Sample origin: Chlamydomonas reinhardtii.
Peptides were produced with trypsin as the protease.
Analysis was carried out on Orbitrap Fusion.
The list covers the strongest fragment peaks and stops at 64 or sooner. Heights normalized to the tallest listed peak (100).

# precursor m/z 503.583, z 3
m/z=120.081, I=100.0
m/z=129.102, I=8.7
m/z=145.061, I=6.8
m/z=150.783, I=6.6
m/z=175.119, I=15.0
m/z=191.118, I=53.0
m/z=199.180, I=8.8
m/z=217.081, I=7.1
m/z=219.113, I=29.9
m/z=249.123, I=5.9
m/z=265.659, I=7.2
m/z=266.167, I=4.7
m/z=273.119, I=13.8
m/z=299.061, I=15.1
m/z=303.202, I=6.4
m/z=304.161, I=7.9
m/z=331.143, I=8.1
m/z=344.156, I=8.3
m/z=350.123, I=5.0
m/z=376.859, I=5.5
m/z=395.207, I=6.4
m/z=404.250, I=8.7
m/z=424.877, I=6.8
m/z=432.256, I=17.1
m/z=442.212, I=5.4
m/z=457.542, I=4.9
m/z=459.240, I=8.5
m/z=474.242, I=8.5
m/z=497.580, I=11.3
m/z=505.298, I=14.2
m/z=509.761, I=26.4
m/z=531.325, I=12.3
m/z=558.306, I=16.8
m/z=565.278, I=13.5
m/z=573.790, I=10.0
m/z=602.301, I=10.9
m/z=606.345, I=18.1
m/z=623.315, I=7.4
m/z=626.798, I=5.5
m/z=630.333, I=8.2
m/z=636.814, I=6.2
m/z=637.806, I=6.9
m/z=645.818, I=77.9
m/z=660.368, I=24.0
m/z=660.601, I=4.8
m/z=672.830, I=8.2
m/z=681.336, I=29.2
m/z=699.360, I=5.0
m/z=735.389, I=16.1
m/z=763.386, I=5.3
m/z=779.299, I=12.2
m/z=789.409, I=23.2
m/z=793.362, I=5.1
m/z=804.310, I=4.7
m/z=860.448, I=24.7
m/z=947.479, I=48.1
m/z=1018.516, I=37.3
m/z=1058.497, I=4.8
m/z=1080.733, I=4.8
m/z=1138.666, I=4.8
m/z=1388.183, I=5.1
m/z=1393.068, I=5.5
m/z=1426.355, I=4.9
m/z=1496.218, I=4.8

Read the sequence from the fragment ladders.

Neutral precursor mass: 1507.727 Da, from m/z 503.583 at charge 3+.

The y ions, taken from the C-terminus, build up from water plus a proton (19.018):
y1 175.119: +156.101 = R
y2 304.161: +129.042 = E
y3 432.256: +128.095 = K
y4 531.325: +99.069 = V
y5 660.368: +129.043 = E
y6 789.409: +129.041 = E
y7 860.448: +71.039 = A
y8 947.479: +87.031 = S
y9 1018.516: +71.037 = A
From the last y ion to the intact peptide (MH+): 490.22 = a gap, not read here

Sequence with mass gaps: [490.22 Da]ASAEEVKER.

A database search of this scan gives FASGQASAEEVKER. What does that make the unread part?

490.22 = FASGQ (calculated 490.218)
Total: 1507.727 Da calculated, 1507.727 Da from the precursor.

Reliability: 99%
Annotation: 120.081 (immonium F) | 145.061 (int(SG)) | 175.119 (y1) | 191.118 (a2) | 219.113 (b2) | 266.167 (y4²⁺) | 273.119 (int(SGQ)) | 304.161 (y2) | 344.156 (int(ASGQ)) | 395.207 (y6²⁺) | 432.256 (y3) | 474.242 (y8²⁺) | 497.580 (precursor-H2O³⁺) | 509.761 (y9²⁺) | 531.325 (y4) | 565.278 (y10-NH3²⁺) | 573.790 (y10²⁺) | 602.301 (y11²⁺) | 636.814 (y12-H2O²⁺) | 645.818 (y12²⁺) | 660.368 (y5) | 681.336 (y13²⁺) | 789.409 (y6) | 860.448 (y7) | 947.479 (y8) | 1018.516 (y9)